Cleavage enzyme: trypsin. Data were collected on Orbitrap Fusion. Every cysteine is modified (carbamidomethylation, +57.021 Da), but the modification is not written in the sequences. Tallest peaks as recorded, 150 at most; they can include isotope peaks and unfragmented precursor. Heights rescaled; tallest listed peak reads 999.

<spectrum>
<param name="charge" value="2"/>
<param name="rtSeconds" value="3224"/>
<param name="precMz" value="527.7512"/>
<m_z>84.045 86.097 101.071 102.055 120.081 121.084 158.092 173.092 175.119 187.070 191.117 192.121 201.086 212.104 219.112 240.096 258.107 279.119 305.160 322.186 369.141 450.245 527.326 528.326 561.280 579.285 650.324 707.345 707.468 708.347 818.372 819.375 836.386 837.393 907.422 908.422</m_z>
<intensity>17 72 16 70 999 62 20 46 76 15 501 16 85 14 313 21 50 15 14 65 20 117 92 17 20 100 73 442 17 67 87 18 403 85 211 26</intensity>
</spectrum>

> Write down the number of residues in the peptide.
The peptide has 9 residues.

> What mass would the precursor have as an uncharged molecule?
Multiplying (m/z − 1.00728) by 2 gives a neutral mass of 1053.488 Da.

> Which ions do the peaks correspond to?
175.119 [y1 +R], 322.186 [y2 +F], 450.245 [y3 +Q], 579.285 [y4 +E], 650.324 [y5 +A], 707.345 [y6 +G], 836.386 [y7 +E], 907.422 [y8 +A], 219.112 [b2 +FA], 158.092 [y1-NH3], 305.160 [y2-NH3], 561.280 [y4-H2O], 818.372 [y7-H2O], 191.117 [a2], 173.092 [internal AE-CO], 187.070 [internal EG], 201.086 [internal AE], 240.096 [internal EQ-H2O], 258.107 [internal EQ], 84.045 [immonium E-H2O], 101.071 [immonium Q], 102.055 [immonium E], 120.081 [immonium F], 121.084 [immonium F isotope], 192.121 [a2 isotope], 708.347 [y6 isotope], 819.375 [y7-H2O isotope], 837.393 [y7 isotope], 908.422 [y8 isotope]

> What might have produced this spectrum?
1. FAEGAEQFR (high)

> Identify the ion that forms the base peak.
m/z 120.081 is immonium F: the immonium ion of phenylalanine.